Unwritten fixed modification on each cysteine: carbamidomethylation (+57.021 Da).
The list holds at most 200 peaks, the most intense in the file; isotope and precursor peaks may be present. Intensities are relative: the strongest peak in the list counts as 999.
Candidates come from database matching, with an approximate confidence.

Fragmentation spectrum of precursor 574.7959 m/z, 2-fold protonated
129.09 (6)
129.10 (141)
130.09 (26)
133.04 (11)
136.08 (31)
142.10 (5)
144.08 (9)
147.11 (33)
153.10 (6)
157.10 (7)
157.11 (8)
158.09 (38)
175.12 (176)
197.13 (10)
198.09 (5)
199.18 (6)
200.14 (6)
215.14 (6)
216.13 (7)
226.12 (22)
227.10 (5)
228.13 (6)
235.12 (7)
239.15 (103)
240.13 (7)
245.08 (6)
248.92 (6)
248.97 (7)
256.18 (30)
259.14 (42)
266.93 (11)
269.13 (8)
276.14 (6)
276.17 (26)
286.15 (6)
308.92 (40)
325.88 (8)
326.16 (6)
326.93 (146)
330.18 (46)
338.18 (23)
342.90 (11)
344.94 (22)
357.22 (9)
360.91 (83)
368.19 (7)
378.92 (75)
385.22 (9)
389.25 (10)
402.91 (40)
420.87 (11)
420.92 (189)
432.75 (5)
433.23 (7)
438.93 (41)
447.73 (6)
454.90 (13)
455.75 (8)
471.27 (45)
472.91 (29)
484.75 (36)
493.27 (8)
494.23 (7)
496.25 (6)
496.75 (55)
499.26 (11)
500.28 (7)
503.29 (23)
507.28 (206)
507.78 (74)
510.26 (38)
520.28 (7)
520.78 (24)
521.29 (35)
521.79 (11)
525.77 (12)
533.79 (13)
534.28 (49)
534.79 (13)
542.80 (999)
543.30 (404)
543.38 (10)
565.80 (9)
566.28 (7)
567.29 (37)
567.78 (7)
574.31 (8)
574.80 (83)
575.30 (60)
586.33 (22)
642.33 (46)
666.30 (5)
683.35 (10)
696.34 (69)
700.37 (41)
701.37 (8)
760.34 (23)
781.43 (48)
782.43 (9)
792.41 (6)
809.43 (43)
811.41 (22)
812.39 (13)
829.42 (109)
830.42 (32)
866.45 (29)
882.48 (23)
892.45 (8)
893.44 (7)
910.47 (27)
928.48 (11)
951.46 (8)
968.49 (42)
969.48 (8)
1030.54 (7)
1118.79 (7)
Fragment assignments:
ion	m/z
y1	175.12
y2	276.17
y3	389.25
y4	503.29
b2	256.18
b3	385.22
b4	499.26
b6	760.34
y1-18	157.11
y1-17	158.09
y2-17	259.14
y5-64	586.33
y6-64	700.37
y7-64	829.42
b2-17	239.15
b3-17	368.19
b6-64	696.34
b8-64	910.47
a3	357.22
a4	471.27
p-64(2+)	542.80
p-17(2+)	566.28
p(2+)	574.80
p-64(2+)+i	543.30
p(2+)+i	575.30
y6-64+i	701.37
y7-64+i	830.42
Matches:
#1 VRENM(ox)NLTR (90%)
Formula: C45H81N17O16S; Intensity explained: 52%; Bonds covered: 7 of 8; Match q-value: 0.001; Protein: Elongation factor Ts (tsf, P61339); Position in protein: 122-130; Precursor neutral mass: 1147.577 Da

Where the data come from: The sample under study is from Treponema denticola ATCC 35405. Experimental condition: strain: ATCC 35405. Proteins were digested with trypsin. Acquired on Q Exactive with HCD.